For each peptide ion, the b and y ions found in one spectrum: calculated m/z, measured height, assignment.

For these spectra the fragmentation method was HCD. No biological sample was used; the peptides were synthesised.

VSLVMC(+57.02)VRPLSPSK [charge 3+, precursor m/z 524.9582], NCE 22
693.883|100.0% [y12²⁺]
737.399|85.2% [y13²⁺]
637.341|60.8% [y11²⁺]
587.807|50.8% [y10²⁺]
187.108|22.5% [b2]
522.287|9.0% [y9²⁺]
300.192|6.6% [b3]
399.260|3.6% [b4]
628.366|2.5% [y6]
442.272|2.1% [y8²⁺]
473.254|1.5% [b8²⁺]
147.113|1.4% [y1]
331.198|1.2% [y3]
1174.607|0.8% [y10]
392.737|0.8% [y7²⁺]
784.468|0.6% [y7]
530.301|0.6% [b5]
418.230|0.5% [y4]

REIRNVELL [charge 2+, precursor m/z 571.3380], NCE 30
449.249|100.0% [b7²⁺]
505.791|39.6% [b8²⁺]
856.525|21.7% [y7]
335.193|20.2% [b5²⁺]
245.186|17.9% [y2]
132.102|12.4% [y1]
985.568|11.8% [y8]
278.172|10.4% [b4²⁺]
286.151|10.0% [b2]
555.336|7.6% [b4]
384.727|7.3% [b6²⁺]
399.235|3.6% [b3]

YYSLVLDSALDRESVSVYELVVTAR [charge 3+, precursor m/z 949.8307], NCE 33
1111.587|100.0% [y20²⁺]
950.531|84.4% [y8]
1161.121|69.5% [y21²⁺]
997.531|64.3% [y18²⁺]
1055.045|62.5% [y19²⁺]
1261.179|62.1% [y23²⁺]
327.134|34.0% [b2]
414.166|27.6% [b3]
175.119|25.2% [y1]
1136.631|23.0% [y10]
658.425|20.4% [y6]
787.467|19.9% [y7]
804.441|17.1% [y14²⁺]
545.341|15.5% [y5]
1217.663|15.3% [y22²⁺]
446.272|14.3% [y4]
347.204|12.9% [y3]
918.497|11.8% [y16²⁺]
954.015|11.2% [y17²⁺]
1049.599|8.8% [y9]
246.156|7.0% [y2]
527.250|6.8% [b4]

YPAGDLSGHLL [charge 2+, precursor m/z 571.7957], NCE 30
490.264|100.0% [y10²⁺]
449.706|57.3% [b9²⁺]
882.468|36.1% [y9]
811.431|24.9% [y8]
261.123|22.5% [b2]
898.405|20.4% [b9]
506.248|16.4% [b10²⁺]
245.186|13.4% [y2]
979.521|11.7% [y10]
526.298|8.5% [y5]
332.160|8.4% [b3]
639.382|7.4% [y6]
761.346|6.9% [b8]
439.266|4.4% [y4]
382.245|4.2% [y3]
754.409|3.9% [y7]
504.209|3.4% [b5]
132.102|2.2% [y1]
389.182|1.7% [b4]
617.293|1.1% [b6]
704.325|0.9% [b7]

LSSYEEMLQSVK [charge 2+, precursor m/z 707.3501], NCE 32
963.482|100.0% [y8]
834.439|86.7% [y7]
1213.577|55.6% [y10]
201.123|47.6% [b2]
333.213|43.1% [y3]
705.396|42.8% [y6]
574.356|41.2% [y5]
461.272|40.3% [y4]
1300.609|36.9% [y11]
1126.545|36.8% [y9]
147.113|26.1% [y1]
246.181|7.0% [y2]
288.155|6.0% [b3]
840.344|4.4% [b7]
563.776|4.2% [y9²⁺]
709.304|2.7% [b6]

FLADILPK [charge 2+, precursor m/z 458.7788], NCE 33
244.166|100.0% [y2]
656.398|66.5% [y6]
261.160|18.5% [b2]
769.482|13.1% [y7]
470.334|12.5% [y4]
357.250|10.9% [y3]
147.113|9.9% [y1]
585.361|7.8% [y5]
385.245|5.5% [y7²⁺]
447.224|2.8% [b4]

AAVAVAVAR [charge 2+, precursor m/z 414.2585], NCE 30
586.367|100.0% [y6]
515.330|64.0% [y5]
416.262|50.7% [y4]
242.150|38.3% [b3]
685.436|30.4% [y7]
175.119|21.5% [y1]
143.081|19.7% [b2]
313.187|15.2% [b4]
345.224|11.7% [y3]
258.169|3.4% [y5²⁺]
412.255|1.7% [b5]
246.156|1.4% [y2]

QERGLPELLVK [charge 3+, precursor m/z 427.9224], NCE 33
349.726|100.0% [y6²⁺]
147.113|65.4% [y1]
698.445|55.1% [y6]
584.315|52.7% [b5]
246.181|43.0% [y2]
472.349|40.8% [y4]
601.392|38.3% [y5]
471.231|28.0% [b4]
359.265|27.7% [y3]
341.188|13.3% [b6²⁺]
810.410|13.1% [b7]
236.119|7.8% [b4²⁺]
577.351|6.4% [y10²⁺]
292.661|6.0% [b5²⁺]
923.495|5.1% [b8]
405.709|3.9% [b7²⁺]
512.829|2.3% [y9²⁺]

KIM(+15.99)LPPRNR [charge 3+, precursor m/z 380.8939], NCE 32
320.188|100.0% [y5²⁺]
506.790|75.7% [y8²⁺]
450.248|66.2% [y7²⁺]
175.119|51.9% [y1]
376.730|36.3% [y6²⁺]
639.369|34.4% [y5]
502.306|14.9% [b4]
542.316|13.3% [y4]
289.162|11.4% [y2]
271.662|5.5% [y4²⁺]
251.657|4.3% [b4²⁺]

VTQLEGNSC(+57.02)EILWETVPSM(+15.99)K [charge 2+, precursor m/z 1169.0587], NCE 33
478.233|100.0% [y4]
329.182|13.9% [b3]
807.392|9.1% [y7]
678.349|8.9% [y6]
993.471|8.8% [y8]
577.301|8.4% [y5]
294.148|8.0% [y2]
381.180|6.2% [y3]
1106.555|5.6% [y9]
442.266|5.4% [b4]
742.373|2.3% [b7]
829.405|1.6% [b8]
201.123|1.2% [b2]

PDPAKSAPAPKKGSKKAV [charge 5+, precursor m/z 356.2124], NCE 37
213.087|100.0% [b2]
334.174|18.8% [b7²⁺]
471.808|15.4% [y9²⁺]
717.462|14.2% [y7]
317.218|12.4% [y3]
310.140|12.0% [b3]
118.086|11.0% [y1]
381.177|10.0% [b4]
189.123|9.4% [y2]
589.367|8.7% [y6]
255.140|8.1% [b5²⁺]
423.282|7.8% [y8²⁺]
507.327|5.5% [y10²⁺]
845.557|4.3% [y8]
942.609|3.7% [y9]
509.272|3.2% [b5]
298.656|2.7% [b6²⁺]
445.313|2.6% [y4]
370.905|2.5% [y11³⁺]
555.853|2.5% [y11²⁺]
359.235|1.8% [y7²⁺]
314.875|1.4% [y9³⁺]
532.345|1.4% [y5]
667.341|1.4% [b7]
623.351|1.1% [b13²⁺]
382.701|1.1% [b8²⁺]
1013.647|0.8% [y10]
596.304|0.8% [b6]
591.372|0.7% [y12²⁺]
223.160|0.6% [y4²⁺]
338.554|0.5% [y10³⁺]
197.127|0.4% [y6³⁺]

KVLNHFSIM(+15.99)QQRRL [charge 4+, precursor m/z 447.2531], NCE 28
524.290|100.0% [y8²⁺]
553.303|93.0% [y13³⁺]
597.824|60.1% [y9²⁺]
520.281|55.2% [y12³⁺]
444.572|20.7% [y10³⁺]
592.357|19.0% [b5]
296.682|17.4% [b5²⁺]
482.586|15.3% [y11³⁺]
480.774|13.0% [y7²⁺]
666.354|12.7% [y10²⁺]
723.375|12.5% [y11²⁺]
132.102|7.2% [y1]
398.885|6.8% [y9³⁺]
455.298|3.4% [b4]
424.232|2.9% [y6²⁺]
370.216|2.7% [b6²⁺]